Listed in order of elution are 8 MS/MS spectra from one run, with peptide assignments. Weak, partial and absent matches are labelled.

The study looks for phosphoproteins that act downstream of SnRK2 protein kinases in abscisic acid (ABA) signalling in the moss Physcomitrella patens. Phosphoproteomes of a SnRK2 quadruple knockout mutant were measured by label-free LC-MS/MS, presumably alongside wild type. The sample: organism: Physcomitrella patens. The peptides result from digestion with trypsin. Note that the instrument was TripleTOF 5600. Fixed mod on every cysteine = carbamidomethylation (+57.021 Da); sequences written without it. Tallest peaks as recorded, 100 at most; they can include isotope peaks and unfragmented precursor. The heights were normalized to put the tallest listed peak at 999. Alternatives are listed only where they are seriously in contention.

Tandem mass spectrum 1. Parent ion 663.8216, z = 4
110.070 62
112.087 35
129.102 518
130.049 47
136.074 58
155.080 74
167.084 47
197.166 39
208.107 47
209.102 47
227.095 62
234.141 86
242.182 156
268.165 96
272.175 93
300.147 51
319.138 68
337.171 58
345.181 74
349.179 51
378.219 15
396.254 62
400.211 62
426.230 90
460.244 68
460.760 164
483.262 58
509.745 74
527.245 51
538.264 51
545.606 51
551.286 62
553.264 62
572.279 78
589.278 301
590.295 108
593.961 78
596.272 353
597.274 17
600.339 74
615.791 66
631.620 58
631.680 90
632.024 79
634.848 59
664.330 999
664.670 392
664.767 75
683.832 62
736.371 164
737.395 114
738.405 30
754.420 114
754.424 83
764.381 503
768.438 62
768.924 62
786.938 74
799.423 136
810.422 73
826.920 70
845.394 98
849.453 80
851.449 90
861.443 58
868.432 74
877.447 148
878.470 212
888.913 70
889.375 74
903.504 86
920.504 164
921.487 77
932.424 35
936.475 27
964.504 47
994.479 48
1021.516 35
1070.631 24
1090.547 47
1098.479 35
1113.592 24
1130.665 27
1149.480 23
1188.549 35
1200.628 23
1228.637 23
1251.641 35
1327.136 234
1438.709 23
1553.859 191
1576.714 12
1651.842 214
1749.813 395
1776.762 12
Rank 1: (-17.03)-QAEQRPALSGSVDVHKS(+79.97)PLPEESK (80%) or (-17.03)-QAEQRPALSGS(+79.97)VDVHKSPLPEESK (5%)
Identified fragments, assuming the first: 110.070 -> immonium H, 112.087 -> immonium R-NH3, 129.102 -> y1-H2O+, 155.080 -> a2+, 234.141 -> y2+, 345.181 -> y3-H2O+, 400.211 -> y7++, 426.230 -> internal PALSG, 589.278 -> y5+, 596.272 -> b5+, 597.274 -> b5+ M+1, 736.371 -> a7+, 764.381 -> b7+, 799.423 -> y7+, 849.453 -> a8+, 868.432 -> y8-H3PO4+, 877.447 -> b8+, 964.504 -> b9+, 1021.516 -> b10+, 1090.547 -> b11-H2O+

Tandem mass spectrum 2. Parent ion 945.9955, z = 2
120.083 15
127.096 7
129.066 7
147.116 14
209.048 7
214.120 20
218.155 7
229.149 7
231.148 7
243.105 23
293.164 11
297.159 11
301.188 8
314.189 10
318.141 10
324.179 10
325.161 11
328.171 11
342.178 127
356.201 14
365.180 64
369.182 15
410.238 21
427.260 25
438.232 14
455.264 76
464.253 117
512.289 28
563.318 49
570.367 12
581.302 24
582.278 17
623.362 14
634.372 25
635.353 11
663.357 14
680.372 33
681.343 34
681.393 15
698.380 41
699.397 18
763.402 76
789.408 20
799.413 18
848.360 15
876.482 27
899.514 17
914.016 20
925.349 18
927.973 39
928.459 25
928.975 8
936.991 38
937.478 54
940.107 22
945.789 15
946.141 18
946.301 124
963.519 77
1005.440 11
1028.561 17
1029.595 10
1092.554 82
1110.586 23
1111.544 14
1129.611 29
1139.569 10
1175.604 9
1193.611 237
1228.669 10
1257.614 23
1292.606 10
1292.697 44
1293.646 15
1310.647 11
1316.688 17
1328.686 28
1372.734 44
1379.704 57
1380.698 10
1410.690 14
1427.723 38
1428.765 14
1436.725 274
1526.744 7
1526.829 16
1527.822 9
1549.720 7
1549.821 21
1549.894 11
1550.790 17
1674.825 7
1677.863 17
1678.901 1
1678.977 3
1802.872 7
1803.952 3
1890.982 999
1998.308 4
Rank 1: VNQIGSVTESIEAVVM(+15.99)AK (99%)
Identified fragments: 214.120 -> b2+, 301.188 -> y3-CH4SO+, 342.178 -> b3+, 365.180 -> y3+, 438.232 -> b4-NH3+, 455.264 -> b4+, 464.253 -> y4+, 512.289 -> b5+, 563.318 -> y5+, 581.302 -> b6-H2O+, 582.278 -> b6-NH3+, 634.372 -> y6+, 680.372 -> b7-H2O+, 681.343 -> b7-NH3+, 698.380 -> b7+, 763.402 -> y7+, 876.482 -> y8+, 899.514 -> y9-CH4SO+, 928.459 -> b9+, 936.991 -> prec-H2O++, 937.478 -> prec-NH3++, 963.519 -> y9+, 1028.561 -> y10-CH4SO+, 1092.554 -> y10+, 1110.586 -> b11-H2O+, 1111.544 -> b11-NH3+, 1129.611 -> y11-CH4SO+, 1175.604 -> y11-H2O+, 1193.611 -> y11+, 1257.614 -> b12+, 1292.697 -> y12+, 1310.647 -> b13-H2O+, 1328.686 -> b13+, 1372.734 -> y14-CH4SO+, 1379.704 -> y13+, 1380.698 -> y13+ M+1, 1410.690 -> b14-NH3+, 1427.723 -> b14+, 1436.725 -> y14+, 1526.829 -> b15+, 1527.822 -> b15+ M+1, 1549.821 -> y15+, 1677.863 -> y16+, 1890.982 -> prec+

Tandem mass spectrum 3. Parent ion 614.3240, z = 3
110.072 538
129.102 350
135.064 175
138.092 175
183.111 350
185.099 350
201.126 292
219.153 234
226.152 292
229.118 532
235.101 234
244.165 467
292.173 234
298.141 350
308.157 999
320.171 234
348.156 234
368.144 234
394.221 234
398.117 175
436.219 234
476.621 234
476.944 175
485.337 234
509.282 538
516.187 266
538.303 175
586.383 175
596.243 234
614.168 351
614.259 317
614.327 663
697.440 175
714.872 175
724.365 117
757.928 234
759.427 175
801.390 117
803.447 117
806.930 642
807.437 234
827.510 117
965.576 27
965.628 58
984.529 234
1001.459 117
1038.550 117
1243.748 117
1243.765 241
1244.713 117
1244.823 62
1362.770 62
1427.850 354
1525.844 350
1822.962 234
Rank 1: EVSPS(+79.97)PSLHIQTIKPK (40%) or EVSPSPS(+79.97)LHIQTIKPK (35%) or EVS(+79.97)PSPSLHIQTIKPK (10%)
Identified fragments, assuming the first: 110.072 -> immonium H, 129.102 -> y1-H2O+, 201.126 -> a2+, 226.152 -> y2-H2O+, 229.118 -> b2+, 244.165 -> y2+, 298.141 -> b3-H2O+, 485.337 -> y4+, 586.383 -> y5+, 714.872 -> y12++, 757.928 -> y14-H3PO4++, 806.930 -> y14++, 807.437 -> y14++ M+1, 1243.748 -> y11-H2O+, 1244.713 -> y11-NH3+, 1427.850 -> y13-H3PO4+

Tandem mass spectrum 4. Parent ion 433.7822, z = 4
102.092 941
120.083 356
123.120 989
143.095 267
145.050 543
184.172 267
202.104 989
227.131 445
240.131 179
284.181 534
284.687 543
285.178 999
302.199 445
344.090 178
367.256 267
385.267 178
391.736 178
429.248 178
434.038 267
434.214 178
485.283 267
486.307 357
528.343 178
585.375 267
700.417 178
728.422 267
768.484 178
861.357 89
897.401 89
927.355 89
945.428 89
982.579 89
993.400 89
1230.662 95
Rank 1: IAVARGGQPLRVLLIR (60%)
Identified fragments: 284.687 -> b6++, 385.267 -> y6++

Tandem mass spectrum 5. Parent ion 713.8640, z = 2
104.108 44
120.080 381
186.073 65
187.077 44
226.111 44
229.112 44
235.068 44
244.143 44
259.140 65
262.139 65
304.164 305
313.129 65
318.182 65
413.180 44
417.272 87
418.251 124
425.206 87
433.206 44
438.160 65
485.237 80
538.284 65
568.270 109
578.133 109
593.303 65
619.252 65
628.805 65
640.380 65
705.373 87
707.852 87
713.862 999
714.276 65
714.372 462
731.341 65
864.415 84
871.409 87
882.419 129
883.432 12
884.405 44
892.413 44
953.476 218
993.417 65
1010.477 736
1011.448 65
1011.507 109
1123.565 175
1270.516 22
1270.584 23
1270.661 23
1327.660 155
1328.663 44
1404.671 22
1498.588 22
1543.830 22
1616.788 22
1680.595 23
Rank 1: VGFLGAQDTLYDK (99%)
Identified fragments: 120.080 -> immonium F, 262.139 -> y2+, 304.164 -> b3+, 318.182 -> internal GFL, 425.206 -> y3+, 433.206 -> y7-NH3++, 538.284 -> y4+, 713.862 -> prec++, 864.415 -> y7-H2O+, 882.419 -> y7+, 953.476 -> y8+, 1010.477 -> y9+, 1123.565 -> y10+, 1327.660 -> y12+, 1328.663 -> y12+ M+1

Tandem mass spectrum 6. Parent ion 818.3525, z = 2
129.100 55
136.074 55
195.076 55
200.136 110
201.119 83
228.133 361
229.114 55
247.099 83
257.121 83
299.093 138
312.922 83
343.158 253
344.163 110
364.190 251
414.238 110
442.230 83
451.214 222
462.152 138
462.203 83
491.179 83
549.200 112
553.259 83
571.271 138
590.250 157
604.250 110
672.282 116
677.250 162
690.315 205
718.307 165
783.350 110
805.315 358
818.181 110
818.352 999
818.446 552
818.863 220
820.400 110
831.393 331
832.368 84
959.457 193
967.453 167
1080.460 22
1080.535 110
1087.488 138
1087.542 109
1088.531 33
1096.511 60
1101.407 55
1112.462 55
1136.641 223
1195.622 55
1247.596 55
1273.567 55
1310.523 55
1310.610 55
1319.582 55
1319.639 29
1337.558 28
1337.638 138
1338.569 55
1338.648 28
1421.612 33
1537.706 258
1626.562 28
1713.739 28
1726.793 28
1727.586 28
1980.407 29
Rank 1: NLDVEM(+15.99)IQQSYT(+79.97)V (85%) or NLDVEM(+15.99)IQQS(+79.97)YTV (10%)
Identified fragments, assuming the first: 136.074 -> immonium Y, 200.136 -> a2+, 228.133 -> b2+, 343.158 -> b3+, 344.163 -> b3+ M+1, 364.190 -> y3-H3PO4+, 442.230 -> b4+, 451.214 -> y4-H3PO4+, 491.179 -> internal DVEM(+15.99), 549.200 -> y4+, 553.259 -> b5-H2O+, 571.271 -> b5+, 677.250 -> y5+, 690.315 -> a6+, 718.307 -> b6+, 805.315 -> y6+, 818.352 -> prec++, 831.393 -> b7+, 959.457 -> b8+, 967.453 -> y8-H3PO4+, 1087.488 -> b9+, 1096.511 -> y9-H3PO4+, 1310.610 -> y11-H3PO4+, 1319.582 -> b11-H2O+

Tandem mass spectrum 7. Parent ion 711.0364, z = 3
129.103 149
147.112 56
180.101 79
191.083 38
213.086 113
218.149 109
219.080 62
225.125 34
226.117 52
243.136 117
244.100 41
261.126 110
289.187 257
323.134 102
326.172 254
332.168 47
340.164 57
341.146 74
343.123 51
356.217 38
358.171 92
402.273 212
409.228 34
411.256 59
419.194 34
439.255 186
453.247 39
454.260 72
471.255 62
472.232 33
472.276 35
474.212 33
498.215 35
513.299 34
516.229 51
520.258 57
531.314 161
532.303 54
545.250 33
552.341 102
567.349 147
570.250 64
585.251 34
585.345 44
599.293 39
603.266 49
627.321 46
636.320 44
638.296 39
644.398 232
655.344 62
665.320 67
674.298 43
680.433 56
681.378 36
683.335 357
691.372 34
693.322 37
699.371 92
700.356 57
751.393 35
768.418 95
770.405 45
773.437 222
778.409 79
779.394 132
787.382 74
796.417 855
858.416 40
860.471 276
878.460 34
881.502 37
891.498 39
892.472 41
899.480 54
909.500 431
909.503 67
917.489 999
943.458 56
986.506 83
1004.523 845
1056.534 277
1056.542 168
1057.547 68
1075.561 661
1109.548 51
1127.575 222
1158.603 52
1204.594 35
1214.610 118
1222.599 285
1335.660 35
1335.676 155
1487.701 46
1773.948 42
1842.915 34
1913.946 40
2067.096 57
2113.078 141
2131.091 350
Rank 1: DNKPDLILM(+15.99)ASGSELEIAAK (99%)
Identified fragments: 129.103 -> y1-H2O+, 147.112 -> y1+, 191.083 -> internal M(+15.99)A-CO, 213.086 -> internal PD, 218.149 -> y2+, 219.080 -> internal M(+15.99)A, 261.126 -> internal LM(+15.99), 289.187 -> y3+, 326.172 -> internal PDL, 340.164 -> b3-H2O+, 341.146 -> b3-NH3+, 356.217 -> internal LEI, 358.171 -> b3+, 402.273 -> y4+, 419.194 -> internal LM(+15.99)AS, 439.255 -> internal PDLI, 513.299 -> y5-H2O+, 520.258 -> b9-NH3++, 531.314 -> y5+, 552.341 -> internal PDLIL, 570.250 -> b5+, 599.293 -> b11-NH3++, 627.321 -> b12-H2O++, 636.320 -> b12++, 644.398 -> y6+, 655.344 -> a6+, 665.320 -> b6-H2O+, 683.335 -> b6+, 699.371 -> internal PDLILM(+15.99), 773.437 -> y7+, 778.409 -> b7-H2O+, 779.394 -> b7-NH3+, 796.417 -> b7+, 860.471 -> y8+, 878.460 -> y17-H2O++, 881.502 -> a8+, 891.498 -> b8-H2O+, 892.472 -> b8-NH3+, 899.480 -> y9-H2O+, 909.503 -> b8+, 917.489 -> y9+, 986.506 -> y10-H2O+, 1004.523 -> y10+, 1056.542 -> b9+, 1057.547 -> b9+ M+1, 1075.561 -> y11+, 1127.575 -> b10+, 1158.603 -> y12-CH4SO+, 1204.594 -> y12-H2O+, 1214.610 -> b11+, 1222.599 -> y12+, 1335.676 -> y13+, 1487.701 -> b14+, 1773.948 -> y17+, 1842.915 -> b17+, 1913.946 -> b18+, 2131.091 -> prec+

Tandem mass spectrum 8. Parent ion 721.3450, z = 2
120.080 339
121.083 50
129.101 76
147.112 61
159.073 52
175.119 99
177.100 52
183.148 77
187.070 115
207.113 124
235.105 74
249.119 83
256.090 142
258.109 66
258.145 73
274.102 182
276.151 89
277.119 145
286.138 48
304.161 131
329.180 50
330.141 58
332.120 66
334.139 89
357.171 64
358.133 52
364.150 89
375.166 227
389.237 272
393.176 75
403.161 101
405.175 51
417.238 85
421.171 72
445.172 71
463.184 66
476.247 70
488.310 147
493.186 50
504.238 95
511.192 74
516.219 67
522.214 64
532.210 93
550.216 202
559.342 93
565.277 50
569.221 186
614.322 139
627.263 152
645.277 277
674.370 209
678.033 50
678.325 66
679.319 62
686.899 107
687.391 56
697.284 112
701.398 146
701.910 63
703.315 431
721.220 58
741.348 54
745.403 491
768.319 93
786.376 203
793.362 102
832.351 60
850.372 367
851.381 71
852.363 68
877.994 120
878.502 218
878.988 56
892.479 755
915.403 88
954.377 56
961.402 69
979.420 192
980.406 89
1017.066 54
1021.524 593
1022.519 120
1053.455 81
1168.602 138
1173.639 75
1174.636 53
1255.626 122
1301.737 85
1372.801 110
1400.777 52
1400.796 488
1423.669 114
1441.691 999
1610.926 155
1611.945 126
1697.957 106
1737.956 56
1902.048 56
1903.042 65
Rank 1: ADSFEFADAVLEK (99%)
Identified fragments: 120.080 -> immonium F, 121.083 -> immonium F M+1, 129.101 -> y1-H2O+, 147.112 -> y1+, 159.073 -> a2+, 187.070 -> b2+, 256.090 -> b3-H2O+, 258.109 -> internal ADA, 258.145 -> y2-H2O+, 274.102 -> b3+, 276.151 -> y2+, 286.138 -> internal DAV, 329.180 -> y6-NH3++, 334.139 -> internal FAD, 364.150 -> internal SFE, 389.237 -> y3+, 393.176 -> a4+, 403.161 -> b4-H2O+, 405.175 -> internal FADA, 421.171 -> b4+, 463.184 -> internal EFAD, 488.310 -> y4+, 532.210 -> b5-H2O+, 550.216 -> b5+, 559.342 -> y5+, 674.370 -> y6+, 697.284 -> b6+, 745.403 -> y7+, 768.319 -> b7+, 892.479 -> y8+, 954.377 -> b9+, 1021.524 -> y9+, 1022.519 -> y9+ M+1, 1053.455 -> b10+, 1168.602 -> y10+, 1255.626 -> y11+, 1441.691 -> prec+